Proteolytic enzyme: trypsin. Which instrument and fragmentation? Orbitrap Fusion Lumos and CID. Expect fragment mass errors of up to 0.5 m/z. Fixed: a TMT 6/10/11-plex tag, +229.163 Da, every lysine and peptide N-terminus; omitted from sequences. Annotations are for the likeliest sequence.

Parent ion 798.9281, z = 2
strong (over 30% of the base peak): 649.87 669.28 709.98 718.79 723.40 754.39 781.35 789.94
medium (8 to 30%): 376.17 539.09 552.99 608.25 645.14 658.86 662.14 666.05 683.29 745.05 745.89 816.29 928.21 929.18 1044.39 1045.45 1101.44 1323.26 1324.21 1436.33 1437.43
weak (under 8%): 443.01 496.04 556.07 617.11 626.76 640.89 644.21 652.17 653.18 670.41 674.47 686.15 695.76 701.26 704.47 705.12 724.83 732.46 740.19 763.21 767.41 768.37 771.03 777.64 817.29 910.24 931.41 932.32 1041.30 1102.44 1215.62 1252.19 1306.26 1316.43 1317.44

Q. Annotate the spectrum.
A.
  443.01 b(2)
  496.04 y(5)
  539.09 b(3)-17
  552.99 y(6)
  556.07 b(3)
  652.17 b(4)-17
  666.05 y(7)
  669.28 b(4)
  670.41 b(4) 13C
  763.21 y(8)-18
  781.35 y(8)
  789.94 precursor-18^2
  816.29 b(5)
  817.29 b(5) 13C
  910.24 y(9)-18
  928.21 y(9)
  929.18 y(9) 13C
  931.41 b(6)
  932.32 b(6) 13C
  1041.30 y(10)
  1044.39 b(7)
  1045.45 b(7) 13C
  1101.44 b(8)
  1102.44 b(8) 13C
  1215.62 b(10)
  1316.43 b(11)
  1317.44 b(11) 13C

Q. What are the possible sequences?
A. NVLIFDLGGGTFD [99%]

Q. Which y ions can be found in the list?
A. y5, y6, y7, y8, y9 and y10.

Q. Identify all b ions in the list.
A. b2, b3, b4, b5, b6, b7, b8, b10 and b11.

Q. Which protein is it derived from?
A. Heat shock-related 70 kDa protein 2 (HSPA2, P54652), residues 197 to 209; number of other genes with the same peptide: 4.